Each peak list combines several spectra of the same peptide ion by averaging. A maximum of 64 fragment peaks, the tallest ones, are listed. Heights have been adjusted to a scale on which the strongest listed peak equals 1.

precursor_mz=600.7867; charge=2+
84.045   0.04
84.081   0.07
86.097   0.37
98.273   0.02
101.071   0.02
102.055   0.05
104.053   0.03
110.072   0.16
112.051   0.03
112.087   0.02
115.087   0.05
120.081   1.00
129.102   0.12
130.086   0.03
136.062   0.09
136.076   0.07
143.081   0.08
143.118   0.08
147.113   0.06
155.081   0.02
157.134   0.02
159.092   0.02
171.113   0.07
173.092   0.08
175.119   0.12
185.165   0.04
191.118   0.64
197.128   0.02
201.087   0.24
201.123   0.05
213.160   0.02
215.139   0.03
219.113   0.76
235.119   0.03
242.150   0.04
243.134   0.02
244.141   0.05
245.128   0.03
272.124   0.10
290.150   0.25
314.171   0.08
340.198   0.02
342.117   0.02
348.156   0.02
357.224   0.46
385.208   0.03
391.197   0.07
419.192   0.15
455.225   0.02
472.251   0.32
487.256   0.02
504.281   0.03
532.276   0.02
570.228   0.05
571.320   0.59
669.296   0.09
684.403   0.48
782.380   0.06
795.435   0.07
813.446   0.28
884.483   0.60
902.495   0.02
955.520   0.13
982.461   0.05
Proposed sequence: FAAEIVDIS[Phospho]R
Estimated confidence: secure, 99%
PTMs: phosphorylation on S9
Chemical formula: C50H82N13O19P
Intensity explained: 85%
Protein match: Exoribonuclease 2 (rnb, P30850)
Residues: 564-573
Taxon: Escherichia coli
Marked peaks: 175.119 [y1+]; 342.117 [y2+]; 570.228 [y4+]; 669.296 [y5+]; 782.380 [y6+]; 982.461 [y8+]; 219.113 [b2+]; 290.150 [b3+]; 419.192 [b4+]; 532.276 [b5+]; 244.141 [y2-H3PO4+]; 357.224 [y3-H3PO4+]; 472.251 [y4-H3PO4+]; 571.320 [y5-H3PO4+]; 684.403 [y6-H3PO4+]; 813.446 [y7-H3PO4+]; 884.483 [y8-H3PO4+]; 955.520 [y9-H3PO4+]; 191.118 [a2+]; 391.197 [a4+]; 504.281 [a5+]; 115.087 [int. AA-CO]; 143.081 [int. AA]; 173.092 [int. AE-CO]; 185.165 [int. IV-CO]; 201.087 [int. AE]; 213.160 [int. IV]; 215.139 [int. EI-CO]; 243.134 [int. EI]; 272.124 [int. AAE]; 314.171 [int. AEI]; 385.208 [int. AAEI]; 84.045 [E-H2O immonium]; 86.097 [L/I immonium]; 102.055 [E immonium]; 112.087 [R-NH3 immonium]; 120.081 [F immonium]

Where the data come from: The sample analysed here came from Escherichia coli. These are HCD spectra.